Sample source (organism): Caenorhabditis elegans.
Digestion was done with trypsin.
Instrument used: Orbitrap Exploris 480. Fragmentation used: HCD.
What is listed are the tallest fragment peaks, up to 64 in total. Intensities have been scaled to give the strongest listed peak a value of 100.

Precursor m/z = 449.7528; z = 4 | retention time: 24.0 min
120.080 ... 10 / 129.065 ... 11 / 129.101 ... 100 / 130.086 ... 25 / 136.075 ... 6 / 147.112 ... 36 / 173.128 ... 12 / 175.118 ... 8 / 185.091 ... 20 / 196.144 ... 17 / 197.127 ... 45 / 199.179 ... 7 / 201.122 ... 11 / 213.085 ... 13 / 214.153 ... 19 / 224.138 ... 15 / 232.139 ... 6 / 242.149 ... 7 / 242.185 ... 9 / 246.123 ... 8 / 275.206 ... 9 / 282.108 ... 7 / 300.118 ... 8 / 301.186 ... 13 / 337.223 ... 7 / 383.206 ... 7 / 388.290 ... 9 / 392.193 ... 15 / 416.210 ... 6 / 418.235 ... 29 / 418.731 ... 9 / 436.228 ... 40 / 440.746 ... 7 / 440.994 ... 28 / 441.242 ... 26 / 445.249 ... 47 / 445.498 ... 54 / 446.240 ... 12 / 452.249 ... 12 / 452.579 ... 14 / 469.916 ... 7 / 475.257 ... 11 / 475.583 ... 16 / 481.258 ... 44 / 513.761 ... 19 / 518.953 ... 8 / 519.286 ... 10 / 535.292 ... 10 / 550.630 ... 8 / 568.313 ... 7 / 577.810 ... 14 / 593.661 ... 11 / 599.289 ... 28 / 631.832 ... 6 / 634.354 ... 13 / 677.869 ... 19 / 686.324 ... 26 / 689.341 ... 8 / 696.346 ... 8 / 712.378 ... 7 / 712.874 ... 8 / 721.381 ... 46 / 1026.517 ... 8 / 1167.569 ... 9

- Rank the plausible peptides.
    QLISSLKHEENELKK: high, 99%

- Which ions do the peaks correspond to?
  147.112 y1 | 275.206 y2 | 388.290 y3 | 1026.517 y8 | 513.761 y8^2+ | 577.810 y9^2+ | 634.354 y10^2+ | 677.869 y11^2+ | 452.249 y11^3+ | 721.381 y12^2+ | 481.258 y12^3+ | 518.953 y13^3+ | 242.149 b2 | 550.630 b14^3+ | 129.101 y1-H2O | 130.086 y1-NH3 | 436.228 y7-H2O^2+ | 712.378 y12-H2O^2+ | 712.874 y12-NH3^2+ | 224.138 b2-H2O | 337.223 b3-H2O | 696.346 b12-NH3^2+ | 214.153 a2 | 445.249 precursor-H2O^4+ | 445.498 precursor-NH3^4+ | 173.128 int IS-CO | 201.122 int IS | 242.185 int LK | 452.579 y11^3+ M+1 | 519.286 y13^3+ M+1

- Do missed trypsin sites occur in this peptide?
  The missed-cleavage count is 2, with no cut after K7 and K14.

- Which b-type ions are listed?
  b2 and b14.